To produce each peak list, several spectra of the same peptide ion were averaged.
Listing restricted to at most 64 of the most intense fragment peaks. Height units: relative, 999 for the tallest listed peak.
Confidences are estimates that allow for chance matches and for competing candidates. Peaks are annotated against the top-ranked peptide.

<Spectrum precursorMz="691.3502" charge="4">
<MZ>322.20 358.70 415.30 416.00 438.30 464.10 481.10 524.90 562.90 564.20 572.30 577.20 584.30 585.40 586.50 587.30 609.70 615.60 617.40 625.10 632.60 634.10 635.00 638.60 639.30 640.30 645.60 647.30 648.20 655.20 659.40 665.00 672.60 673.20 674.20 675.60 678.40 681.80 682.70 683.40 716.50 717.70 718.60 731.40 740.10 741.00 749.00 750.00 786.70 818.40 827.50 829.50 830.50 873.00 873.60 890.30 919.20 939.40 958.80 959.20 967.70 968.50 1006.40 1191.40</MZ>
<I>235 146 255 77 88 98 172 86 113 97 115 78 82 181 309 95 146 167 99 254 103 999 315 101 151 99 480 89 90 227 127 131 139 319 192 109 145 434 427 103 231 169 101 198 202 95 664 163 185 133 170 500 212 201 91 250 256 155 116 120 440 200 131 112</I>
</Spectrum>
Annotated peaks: 358.70 [b6++]; 415.30 [b7++]; 572.30 [y5+]; 586.50 [b17+++]; 617.40 [b5+]; 634.10 [b11++]; 645.60 [y19+++]; 665.00 [y13++]; 716.50 [b6+]; 749.00 [y15++]; 786.70 [b14++]; 829.50 [b7+]; 830.50 [b7+ isotope]; 919.20 [y8+ or y18++]; 967.70 [y19++]; 1006.40 [y9+]; 1191.40 [y12+]
Proposed sequence: HRPLIVLPPKDPAHGGASSEMSSNHQ [very high]
Chemical formula: C118H188N38O37S | Calculated monoisotopic mass: 2761.3718 Da | Share of listed intensity explained: 41% | Order not fixed by the main ion series: H1-I5, P8-D11, P12-A13, G15-A17, S18-M21, S22-Q26

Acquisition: The sample under study is from Rattus norvegicus. Peptides were fragmented with CID. Fragment tolerance: 0.5 m/z.